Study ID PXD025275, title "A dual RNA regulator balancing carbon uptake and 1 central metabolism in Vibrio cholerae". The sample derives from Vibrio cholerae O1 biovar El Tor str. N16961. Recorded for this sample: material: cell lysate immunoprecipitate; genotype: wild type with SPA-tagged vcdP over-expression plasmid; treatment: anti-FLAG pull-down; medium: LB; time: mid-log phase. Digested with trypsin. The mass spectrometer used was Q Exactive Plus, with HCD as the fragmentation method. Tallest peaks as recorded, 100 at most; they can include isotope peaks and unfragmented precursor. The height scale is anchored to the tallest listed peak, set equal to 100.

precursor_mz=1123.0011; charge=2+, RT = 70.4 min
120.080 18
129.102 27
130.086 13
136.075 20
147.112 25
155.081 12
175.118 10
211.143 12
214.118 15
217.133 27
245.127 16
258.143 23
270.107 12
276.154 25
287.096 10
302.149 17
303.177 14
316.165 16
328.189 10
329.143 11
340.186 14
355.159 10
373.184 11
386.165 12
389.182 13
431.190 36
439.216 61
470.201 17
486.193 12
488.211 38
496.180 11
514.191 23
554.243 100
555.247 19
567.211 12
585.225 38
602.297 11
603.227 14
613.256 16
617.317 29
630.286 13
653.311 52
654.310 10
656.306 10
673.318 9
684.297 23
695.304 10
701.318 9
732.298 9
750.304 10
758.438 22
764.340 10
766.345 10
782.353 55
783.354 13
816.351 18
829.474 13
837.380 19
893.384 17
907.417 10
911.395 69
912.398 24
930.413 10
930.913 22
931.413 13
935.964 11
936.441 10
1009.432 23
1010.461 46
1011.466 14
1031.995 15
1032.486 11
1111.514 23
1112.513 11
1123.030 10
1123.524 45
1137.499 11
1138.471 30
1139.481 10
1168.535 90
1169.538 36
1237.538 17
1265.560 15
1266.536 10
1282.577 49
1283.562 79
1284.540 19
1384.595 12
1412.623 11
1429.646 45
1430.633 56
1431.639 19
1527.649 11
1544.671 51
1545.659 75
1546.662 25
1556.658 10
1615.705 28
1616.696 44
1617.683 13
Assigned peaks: imm. F = 120.08; y1-18 = 129.10; y1-17 = 130.09; imm. Y = 136.08; y1 = 147.11; GP internal = 155.08; b2 = 214.12; PF-28 internal = 217.13; PF internal = 245.13; y2-18 = 258.14; DGP internal = 270.11; y2 = 276.15; NDG internal = 287.10; GPF internal = 302.15; PFA internal = 316.17; b3 = 329.14; GPFA internal = 373.18; b4 = 386.17; PFAD internal = 431.19; y3 = 439.22; y4 = 554.24; y4+i = 555.25; b6-17 = 613.26; b6 = 630.29; y5 = 653.31; y5+i = 654.31; b7-17 = 684.30; b7 = 701.32; y6-18 = 764.34; y6 = 782.35; y6+i = 783.35; b8 = 816.35; y7-18 = 893.38; y7 = 911.40; y7+i = 912.40; y16(2+) = 930.41; y16(2+)+i = 930.91; y16(2+)+2i = 931.41; y8 = 1010.46; y8+i = 1011.47; y9 = 1111.51; y9+i = 1112.51; y10 = 1168.54; y10+i = 1169.54; y11-17 = 1265.56; y11 = 1282.58; y12-17 = 1412.62; y12 = 1429.65; y13-17 = 1527.65; y13 = 1544.67; y14 = 1615.71; y14+i = 1616.70
Sequence: VNDGPFADFNGTVEEVDYEK, confident, 99%
Elemental formula: C99H141N23O37
Bonds covered: 17 of 19
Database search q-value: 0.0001
Neutral mass: 2243.988 Da
Order not shown by the fragments: V1-N2, P5-F6